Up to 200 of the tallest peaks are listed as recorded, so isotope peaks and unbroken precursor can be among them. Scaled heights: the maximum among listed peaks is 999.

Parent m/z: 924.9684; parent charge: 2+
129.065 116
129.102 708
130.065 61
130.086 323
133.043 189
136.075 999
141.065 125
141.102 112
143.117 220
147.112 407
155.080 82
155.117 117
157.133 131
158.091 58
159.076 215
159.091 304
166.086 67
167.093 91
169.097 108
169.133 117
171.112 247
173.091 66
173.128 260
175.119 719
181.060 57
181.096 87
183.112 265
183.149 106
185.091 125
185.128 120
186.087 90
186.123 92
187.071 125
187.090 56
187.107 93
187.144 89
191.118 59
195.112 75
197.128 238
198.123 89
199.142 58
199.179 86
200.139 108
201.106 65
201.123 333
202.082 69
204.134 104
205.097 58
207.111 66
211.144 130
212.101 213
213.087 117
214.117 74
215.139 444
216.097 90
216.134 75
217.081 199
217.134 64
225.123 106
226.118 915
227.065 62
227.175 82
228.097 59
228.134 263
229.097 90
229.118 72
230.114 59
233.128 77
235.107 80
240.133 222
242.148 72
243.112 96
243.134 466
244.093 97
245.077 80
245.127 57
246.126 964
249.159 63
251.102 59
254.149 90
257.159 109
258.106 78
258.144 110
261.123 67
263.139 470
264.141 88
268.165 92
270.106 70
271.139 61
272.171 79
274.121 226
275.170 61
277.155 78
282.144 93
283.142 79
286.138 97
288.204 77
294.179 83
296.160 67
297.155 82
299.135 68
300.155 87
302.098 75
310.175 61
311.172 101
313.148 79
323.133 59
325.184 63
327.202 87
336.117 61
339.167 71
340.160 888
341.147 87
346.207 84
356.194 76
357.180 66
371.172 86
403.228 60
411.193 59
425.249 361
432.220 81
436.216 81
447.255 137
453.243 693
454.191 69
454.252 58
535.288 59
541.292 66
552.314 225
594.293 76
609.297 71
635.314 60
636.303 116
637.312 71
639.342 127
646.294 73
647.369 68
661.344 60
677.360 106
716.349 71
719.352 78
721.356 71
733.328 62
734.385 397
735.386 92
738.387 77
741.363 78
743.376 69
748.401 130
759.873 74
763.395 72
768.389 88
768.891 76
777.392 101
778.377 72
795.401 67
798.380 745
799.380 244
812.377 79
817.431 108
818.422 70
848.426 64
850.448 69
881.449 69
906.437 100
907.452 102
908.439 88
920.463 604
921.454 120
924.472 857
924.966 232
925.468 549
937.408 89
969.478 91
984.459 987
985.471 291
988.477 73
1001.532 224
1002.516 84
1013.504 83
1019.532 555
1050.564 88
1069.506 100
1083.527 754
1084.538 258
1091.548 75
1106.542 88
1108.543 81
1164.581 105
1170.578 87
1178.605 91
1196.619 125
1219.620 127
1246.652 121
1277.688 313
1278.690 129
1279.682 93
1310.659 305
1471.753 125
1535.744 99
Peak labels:
- 129.102: y1-H2O+
- 130.086: y1-NH3+
- 147.112: y1+
- 159.091: imm W
- 215.139: a2+
- 225.123: b2-H2O+
- 243.134: b2+
- 257.159: y2-H2O+
- 258.144: y2-NH3+
- 275.170: y2+
- 296.160: b3-H2O+
- 297.155: internal APQ
- 327.202: internal NIV
- 340.160: internal PQN
- 346.207: y3+
- 356.194: internal QNI
- 447.255: y4+
- 453.243: internal PQNI
- 552.314: internal PQNIV
- 594.293: y5+
- 635.314: b6-H2O+
- 636.303: b6-NH3+
- 637.312: b6-NH3+ M+1
- 677.360: y6-CH4SO+
- 734.385: y7-CH4SO+
- 735.386: y7-CH4SO+ M+1
- 738.387: internal PQNIVW
- 741.363: y6+
- 748.401: b7-H2O+
- 759.873: y13-NH3++
- 768.389: y13++
- 768.891: y13++ M+1
- 798.380: y7+
- 799.380: y7+ M+1
- 920.463: y8-CH4SO+
- 924.966: prec++
- 984.459: y8+
- 985.471: y8+ M+1
- 1019.532: y9-CH4SO+
- 1083.527: y9+
- 1084.538: y9+ M+1
- 1091.548: b10-NH3+
- 1178.605: y10-H2O+
- 1196.619: y10+
- 1246.652: y11-CH4SO+
- 1310.659: y11+
Call: ELAPQNIVWGFM(ox)TAQK, firm, 99%
PTMs: oxidation on M12
Chemical formula: C84H129N21O24S
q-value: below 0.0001
Source protein: Methyltransferase domain-containing protein (PTTT1_LOCUS10977, A0A8J9S2A7)
Position in protein: 264-279

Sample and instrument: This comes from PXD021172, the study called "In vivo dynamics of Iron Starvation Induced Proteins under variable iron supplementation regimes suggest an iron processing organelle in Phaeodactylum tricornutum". Species of origin: Phaeodactylum tricornutum. Sample details: material: cells. The digest was prepared with trypsin. MS/MS acquired on Q Exactive Plus.